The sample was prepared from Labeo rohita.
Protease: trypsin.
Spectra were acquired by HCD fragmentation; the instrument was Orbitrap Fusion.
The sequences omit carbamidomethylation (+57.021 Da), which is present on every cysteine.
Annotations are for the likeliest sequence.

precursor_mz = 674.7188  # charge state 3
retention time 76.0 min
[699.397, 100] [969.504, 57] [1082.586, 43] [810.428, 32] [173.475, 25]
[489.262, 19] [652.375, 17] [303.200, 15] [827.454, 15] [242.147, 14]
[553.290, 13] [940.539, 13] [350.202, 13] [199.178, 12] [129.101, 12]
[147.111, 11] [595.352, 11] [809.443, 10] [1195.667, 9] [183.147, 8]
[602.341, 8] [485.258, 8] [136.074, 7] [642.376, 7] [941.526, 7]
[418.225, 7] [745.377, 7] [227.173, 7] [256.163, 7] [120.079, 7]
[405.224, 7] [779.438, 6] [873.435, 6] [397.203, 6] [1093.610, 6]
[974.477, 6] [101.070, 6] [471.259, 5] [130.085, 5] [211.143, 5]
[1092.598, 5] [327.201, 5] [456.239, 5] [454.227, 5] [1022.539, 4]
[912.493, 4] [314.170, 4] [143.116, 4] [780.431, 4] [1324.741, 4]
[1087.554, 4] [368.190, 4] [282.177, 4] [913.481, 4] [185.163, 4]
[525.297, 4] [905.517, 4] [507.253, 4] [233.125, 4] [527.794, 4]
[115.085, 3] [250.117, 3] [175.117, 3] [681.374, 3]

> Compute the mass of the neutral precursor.
Evaluating 3 × (m/z − 1.00728) gives 2021.135 Da.

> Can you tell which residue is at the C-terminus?
Lysine (K).

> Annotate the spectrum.
y1	147.111
y3	303.200
y4	418.225
y5	489.262
y6	602.341
y7	699.397
y7^2	350.202
y8	827.454
y9	940.539
b6	595.352
b7	652.375
b9	912.493
b10	969.504
b10^2	485.258
b11	1082.586
b12	1195.667
y1-H2O	129.101
y1-NH3	130.085
y5-H2O	471.259
y8-H2O	809.443
y8-NH3	810.428
y8-H2O^2	405.224
y11-NH3	1093.610
internal PI-CO	183.147
internal LL-CO	199.178
internal PI	211.143
internal LL	227.173
internal LQ	242.147
internal VVG	256.163
internal PIA	282.177
internal GPNV	368.190
internal PIAD	397.203
internal PIADG	454.227
internal PIADGV	553.290
immonium Q	101.070
immonium Y	136.074

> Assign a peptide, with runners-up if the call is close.
1. KGPNVVGPYGLLQPIADGVK [0.99]

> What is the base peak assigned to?
Assignment for m/z 699.397: y7, i.e. the last 7 residues (PIADGVK), charge 1+.

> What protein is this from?
NADH-ubiquinone oxidoreductase chain 1 (ND1, H9C4W4), residues 41 to 60.

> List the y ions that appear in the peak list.
y1, y3, y4, y5, y6, y7, y8 and y9.

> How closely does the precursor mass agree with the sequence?
Calculation gives m/z 674.7176, hence an error of +1.8 ppm.